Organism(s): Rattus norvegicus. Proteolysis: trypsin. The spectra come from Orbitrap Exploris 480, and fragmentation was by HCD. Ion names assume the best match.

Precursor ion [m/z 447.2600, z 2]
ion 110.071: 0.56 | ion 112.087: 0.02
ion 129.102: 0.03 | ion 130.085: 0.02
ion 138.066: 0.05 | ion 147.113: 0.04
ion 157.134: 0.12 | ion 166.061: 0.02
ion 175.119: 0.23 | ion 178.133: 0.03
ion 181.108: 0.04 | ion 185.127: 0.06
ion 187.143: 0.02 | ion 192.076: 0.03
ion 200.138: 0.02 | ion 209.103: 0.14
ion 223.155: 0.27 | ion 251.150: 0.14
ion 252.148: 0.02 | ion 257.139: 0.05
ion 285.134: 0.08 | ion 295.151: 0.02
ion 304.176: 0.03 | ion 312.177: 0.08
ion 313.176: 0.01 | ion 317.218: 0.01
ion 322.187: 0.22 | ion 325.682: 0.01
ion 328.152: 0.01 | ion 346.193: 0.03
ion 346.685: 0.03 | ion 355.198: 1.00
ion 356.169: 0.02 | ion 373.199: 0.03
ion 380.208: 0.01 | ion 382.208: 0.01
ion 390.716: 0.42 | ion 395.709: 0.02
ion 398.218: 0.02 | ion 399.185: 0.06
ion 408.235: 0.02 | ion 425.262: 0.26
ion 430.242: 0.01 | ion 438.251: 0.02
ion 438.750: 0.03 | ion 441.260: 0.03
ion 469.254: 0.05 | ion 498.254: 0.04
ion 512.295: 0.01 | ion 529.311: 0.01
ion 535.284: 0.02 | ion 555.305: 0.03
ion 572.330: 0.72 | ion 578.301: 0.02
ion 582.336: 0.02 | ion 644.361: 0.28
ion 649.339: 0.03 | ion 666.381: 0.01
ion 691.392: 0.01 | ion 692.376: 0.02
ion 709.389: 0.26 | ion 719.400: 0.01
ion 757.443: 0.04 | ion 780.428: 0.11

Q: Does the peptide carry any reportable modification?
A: No, none to report.

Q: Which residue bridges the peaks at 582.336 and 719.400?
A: Delta = 137.064; match: histidine (H) (residue mass 137.059).

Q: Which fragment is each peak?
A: y1 at 175.119 | y2 at 312.177 | y3 at 425.262 | y4 at 572.330 | y5 at 709.389 | y5(2+) at 355.198 | y6 at 780.428 | y6(2+) at 390.716 | b2 at 185.127 | b3 at 322.187 | b4 at 469.254 | b5 at 582.336 | b6 at 719.400 | y2-17 at 295.151 | y3-17 at 408.235 | y4-17 at 555.305 | y5-17(2+) at 346.685 | b3-18 at 304.176 | a2 at 157.134 | a4 at 441.260 | precursor-18(2+) at 438.251 | internal AH-28 at 181.108 | internal AH at 209.103 | internal IH-28 at 223.155 | internal IH at 251.150 | internal HF-28 at 257.139 | internal HF at 285.134 | internal AHF at 356.169 | internal HFI at 398.218 | immonium H at 110.071 | immonium R-17 at 112.087

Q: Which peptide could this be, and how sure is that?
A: IAHFIHR
Probability correct: 99%
Competing matches: -

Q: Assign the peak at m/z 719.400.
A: Assignment for m/z 719.400: b6, i.e. the first 6 residues (IAHFIH), charge 1+.